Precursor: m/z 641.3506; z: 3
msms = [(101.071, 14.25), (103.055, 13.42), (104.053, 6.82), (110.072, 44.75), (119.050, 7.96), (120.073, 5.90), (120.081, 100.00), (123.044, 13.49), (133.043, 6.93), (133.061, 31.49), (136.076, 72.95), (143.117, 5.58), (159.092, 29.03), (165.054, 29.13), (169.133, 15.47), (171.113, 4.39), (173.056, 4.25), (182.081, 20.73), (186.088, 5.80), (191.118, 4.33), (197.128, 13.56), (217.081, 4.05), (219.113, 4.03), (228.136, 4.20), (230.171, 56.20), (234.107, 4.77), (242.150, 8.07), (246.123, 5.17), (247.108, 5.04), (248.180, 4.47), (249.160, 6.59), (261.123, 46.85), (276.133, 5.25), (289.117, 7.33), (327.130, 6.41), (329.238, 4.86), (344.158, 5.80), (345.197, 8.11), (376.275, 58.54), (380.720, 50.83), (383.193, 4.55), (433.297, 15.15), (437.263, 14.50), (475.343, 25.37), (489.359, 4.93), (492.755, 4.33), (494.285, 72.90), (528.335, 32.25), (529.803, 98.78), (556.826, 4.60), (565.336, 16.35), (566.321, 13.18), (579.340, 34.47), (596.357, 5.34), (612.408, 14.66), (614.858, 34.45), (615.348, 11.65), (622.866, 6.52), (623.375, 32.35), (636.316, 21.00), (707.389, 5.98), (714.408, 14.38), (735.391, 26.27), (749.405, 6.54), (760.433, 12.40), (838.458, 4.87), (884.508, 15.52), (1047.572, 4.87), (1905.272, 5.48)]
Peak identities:
y1 +Y	182.081
b1 +[TMT6plex]-V	329.238
b3 +FF	623.375
b4 +H	760.433
b4^2	380.720
b5^2 +L	437.263
b6^2 +N	494.285
b7^2 +A	529.803
b8^2 +V	579.340
b9^2 +A	614.858
internal AV-CO	143.117
internal AV	171.113
internal GD	173.056
internal NA	186.088
internal LN	228.136
internal AVA	242.150
immonium H	110.072
immonium F	120.081
immonium Y	136.076
cleaved tag	230.171
First choice: [TMT6plex]-VFFHLNAVALGDGGLY
P(correct): 0.99
Modifications: a TMT 6/10/11-plex tag on the N-terminus
Molecular formula: C89[13C]4H137N20[15N]O23
Explained intensity: 52%
Bond coverage: 9 of 15
Specificity: one end was not made by the enzyme
Residues whose order the peaks leave open: L10-L15

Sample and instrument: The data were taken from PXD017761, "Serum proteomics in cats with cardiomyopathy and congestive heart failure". The sample was taken from Felis catus. The digestion used trypsin. MS instrument: Q Exactive.